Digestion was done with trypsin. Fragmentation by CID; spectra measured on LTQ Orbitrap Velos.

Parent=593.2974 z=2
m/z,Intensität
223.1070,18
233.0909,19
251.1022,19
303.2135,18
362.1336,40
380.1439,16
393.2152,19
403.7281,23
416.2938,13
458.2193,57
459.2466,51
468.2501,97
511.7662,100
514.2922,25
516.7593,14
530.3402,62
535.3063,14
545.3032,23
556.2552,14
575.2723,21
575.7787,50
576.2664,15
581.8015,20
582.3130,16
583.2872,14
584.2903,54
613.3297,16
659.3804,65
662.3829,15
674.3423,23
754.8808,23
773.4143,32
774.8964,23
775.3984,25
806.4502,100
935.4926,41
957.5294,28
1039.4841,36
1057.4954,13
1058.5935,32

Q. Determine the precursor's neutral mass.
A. A neutral mass of 1184.580 Da follows from (m/z − 1.00728) × 2.

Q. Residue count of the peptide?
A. Its length is 9 residues.

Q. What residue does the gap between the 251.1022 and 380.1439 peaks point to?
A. The spacing of 129.0417 matches glutamate (E), whose residue mass is 129.0426.

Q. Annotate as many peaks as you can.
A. 303.2135 [y2]; 416.2938 [y3]; 530.3402 [y4]; 659.3804 [y5]; 806.4502 [y6]; 403.7281 [y6²⁺]; 935.4926 [y7]; 468.2501 [y7²⁺]; 511.7662 [y8²⁺]; 251.1022 [b2]; 380.1439 [b3]; 1039.4841 [b8]; 459.2466 [y7-H2O²⁺]; 233.0909 [b2-H2O]; 362.1336 [b3-H2O]; 223.1070 [a2]; 584.2903 [precursor-H2O²⁺]

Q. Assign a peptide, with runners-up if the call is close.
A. YSEFENLRK
Conf.: very strong

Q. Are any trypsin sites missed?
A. Cleavage was missed after R8, for a total of 1.